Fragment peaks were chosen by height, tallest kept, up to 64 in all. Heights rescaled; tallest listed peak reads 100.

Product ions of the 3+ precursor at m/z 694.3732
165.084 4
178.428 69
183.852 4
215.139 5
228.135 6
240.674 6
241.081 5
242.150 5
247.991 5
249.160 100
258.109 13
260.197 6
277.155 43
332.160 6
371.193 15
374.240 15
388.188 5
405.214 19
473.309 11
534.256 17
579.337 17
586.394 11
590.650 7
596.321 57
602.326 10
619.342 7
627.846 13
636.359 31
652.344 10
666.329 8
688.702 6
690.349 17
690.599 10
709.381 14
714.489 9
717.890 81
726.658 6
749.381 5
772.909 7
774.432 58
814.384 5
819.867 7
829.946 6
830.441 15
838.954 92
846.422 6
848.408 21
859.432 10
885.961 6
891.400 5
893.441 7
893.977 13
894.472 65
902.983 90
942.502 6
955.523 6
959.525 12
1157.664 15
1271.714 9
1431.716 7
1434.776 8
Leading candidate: YLQEIYNSNNQKIVNLK (99%)
PTMs: none
Theoretical neutral mass: 2080.0953 Da
Bond coverage: 12 of 16
Species: Homo sapiens
Residues the ladder does not order: S8-Q11, L16-K17
Ion assignments: 260.197 is y2 | 374.240 is y3 | 473.309 is y4 | 586.394 is y5 | 714.489 is y6 | 1157.664 is y10 | 579.337 is y10²⁺ | 1271.714 is y11 | 636.359 is y11²⁺ | 1434.776 is y12 | 717.890 is y12²⁺ | 774.432 is y13²⁺ | 838.954 is y14²⁺ | 902.983 is y15²⁺ | 602.326 is y15³⁺ | 959.525 is y16²⁺ | 277.155 is b2 | 405.214 is b3 | 534.256 is b4 | 627.846 is y11-NH3²⁺ | 709.381 is y12-NH3²⁺ | 829.946 is y14-H2O²⁺ | 830.441 is y14-NH3²⁺ | 893.977 is y15-H2O²⁺ | 894.472 is y15-NH3²⁺ | 388.188 is b3-NH3 | 249.160 is a2 | 688.702 is precursor-NH3³⁺ | 228.135 is internal NL | 242.150 is internal LQ | 258.109 is internal QE | 371.193 is internal LQE

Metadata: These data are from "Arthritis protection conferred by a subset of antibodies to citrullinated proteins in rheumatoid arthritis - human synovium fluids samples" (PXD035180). organism=Homo sapiens. Sample details: material: synovial fluid, immunoprecipitated; clinical group: rheumatoid arthritis. Digestion of the proteins employed trypsin. Fragmentation was carried out by HCD, with Orbitrap Fusion Lumos as the instrument.